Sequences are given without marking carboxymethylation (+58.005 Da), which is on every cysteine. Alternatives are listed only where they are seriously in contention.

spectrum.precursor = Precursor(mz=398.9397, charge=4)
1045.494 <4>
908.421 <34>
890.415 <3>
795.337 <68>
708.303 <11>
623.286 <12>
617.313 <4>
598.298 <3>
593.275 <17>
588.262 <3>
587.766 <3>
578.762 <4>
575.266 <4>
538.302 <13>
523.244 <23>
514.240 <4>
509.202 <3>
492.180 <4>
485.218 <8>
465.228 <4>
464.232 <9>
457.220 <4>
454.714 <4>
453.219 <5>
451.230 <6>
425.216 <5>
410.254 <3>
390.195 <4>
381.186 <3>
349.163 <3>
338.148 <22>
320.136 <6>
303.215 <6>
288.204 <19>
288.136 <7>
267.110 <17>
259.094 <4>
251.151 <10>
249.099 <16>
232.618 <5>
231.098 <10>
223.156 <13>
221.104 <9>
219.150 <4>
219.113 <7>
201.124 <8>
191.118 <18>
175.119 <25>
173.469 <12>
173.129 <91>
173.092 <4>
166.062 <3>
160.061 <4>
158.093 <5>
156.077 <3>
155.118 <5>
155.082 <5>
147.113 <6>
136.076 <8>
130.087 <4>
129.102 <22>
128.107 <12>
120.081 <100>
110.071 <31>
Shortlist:
1. TVFAEHISDECKR, very high, 99%
Mods: only the fixed ones
Share of listed intensity explained: 75%
Backbone bonds with an ion: 11 of 12
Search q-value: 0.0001
Precursor neutral mass: 1591.730 Da
Order not fixed by the main ion series: T1-V2
Assignments: 110.071 imm. H, 120.081 imm. F, 158.093 y1-NH3, 173.129 a2, 175.119 y1, 191.118 int. FA-CO, 201.124 b2, 219.113 int. FA, 223.156 int. HI-CO, 232.618 y3 2+, 249.099 int. EH-H2O, 251.151 int. HI, 267.110 int. EH, 288.136 y4-H2O 2+, 303.215 y2, 320.136 int. AEH-H2O, 338.148 int. AEH, 349.163 y8 3+, 451.230 int. AEHI, 454.714 y7 2+, 464.232 y3, 485.218 int. FAEH, 514.240 y8-H2O 2+, 523.244 y8 2+, 575.266 y4-H2O, 578.762 y9-H2O 2+, 587.766 y9 2+, 593.275 y4, 623.286 y10 2+, 708.303 y5, 795.337 y6, 890.415 y7-H2O, 908.421 y7

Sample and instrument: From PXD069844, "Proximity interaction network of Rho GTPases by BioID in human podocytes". The sample is from Homo sapiens. Experimental condition: material: immortalized podocytes, streptavidin pulldown; treatment: BioID bait Cdc42; genotype: wild type. For digestion, trypsin was used. The instrument in this experiment was Orbitrap Fusion.